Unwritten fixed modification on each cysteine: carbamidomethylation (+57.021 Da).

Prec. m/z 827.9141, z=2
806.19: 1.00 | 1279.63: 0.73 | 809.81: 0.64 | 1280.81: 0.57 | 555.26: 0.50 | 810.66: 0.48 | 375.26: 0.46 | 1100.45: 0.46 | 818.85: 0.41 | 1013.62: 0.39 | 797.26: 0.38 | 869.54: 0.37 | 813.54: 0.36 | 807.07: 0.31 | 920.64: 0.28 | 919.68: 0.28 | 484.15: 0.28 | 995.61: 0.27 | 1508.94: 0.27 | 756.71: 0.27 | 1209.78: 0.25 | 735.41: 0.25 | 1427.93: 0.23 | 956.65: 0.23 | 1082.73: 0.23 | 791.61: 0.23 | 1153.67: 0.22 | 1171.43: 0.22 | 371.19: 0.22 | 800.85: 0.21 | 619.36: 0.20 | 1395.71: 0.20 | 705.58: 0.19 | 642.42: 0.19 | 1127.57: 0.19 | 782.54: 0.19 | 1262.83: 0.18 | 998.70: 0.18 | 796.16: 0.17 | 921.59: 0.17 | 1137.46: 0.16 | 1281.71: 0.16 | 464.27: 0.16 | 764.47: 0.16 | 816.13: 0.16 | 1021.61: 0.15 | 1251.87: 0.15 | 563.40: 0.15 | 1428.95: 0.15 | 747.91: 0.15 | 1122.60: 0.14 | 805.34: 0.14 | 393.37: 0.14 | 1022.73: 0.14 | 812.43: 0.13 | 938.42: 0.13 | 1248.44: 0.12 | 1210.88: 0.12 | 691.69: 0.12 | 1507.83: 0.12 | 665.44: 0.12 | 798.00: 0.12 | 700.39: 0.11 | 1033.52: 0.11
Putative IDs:
#1 [Carbamyl]-VLDLASGSSYTEELK (prob. 90%)
Calculated mass: 1653.8097 Da
Precursor mass error: +2.4 ppm
Intensity explained: 31%
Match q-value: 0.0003
Source protein: 5-deoxy-glucuronate isomerase (iolB, P42413)
Residues: 37-51
Ion assignments:
- 619.36: y5
- 782.54: y6 +Y
- 869.54: y7 +S
- 956.65: y8 +S
- 1013.62: y9 +G
- 1100.45: y10 +S
- 1171.43: y11 +A
- 700.39: y13 2+ +DL
- 371.19: b3 +[Carbamyl]-VLD
- 484.15: b4 +L
- 555.26: b5 +A
- 642.42: b6 +S
- 1137.46: b11
- 1395.71: b13 +EE
- 1508.94: b14 +L
- 764.47: y6-H2O
- 995.61: y9-H2O
- 1153.67: y11-H2O
- 818.85: p-H2O 2+

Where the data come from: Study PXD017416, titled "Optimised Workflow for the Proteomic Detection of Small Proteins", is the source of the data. Taxonomy: Bacillus subtilis subsp. subtilis str. 168. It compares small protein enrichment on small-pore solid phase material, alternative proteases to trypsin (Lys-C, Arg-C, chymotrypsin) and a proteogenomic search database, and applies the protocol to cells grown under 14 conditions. Sample details: strain: 168 trp+; material: cells; extract: Lys-C digest; method: LTQ Orbitrap Elite, CID. Peptides were generated by digestion with trypsin. The technique used to fragment the peptides was CID. Fragment masses are of low resolution, good to about 0.5 m/z.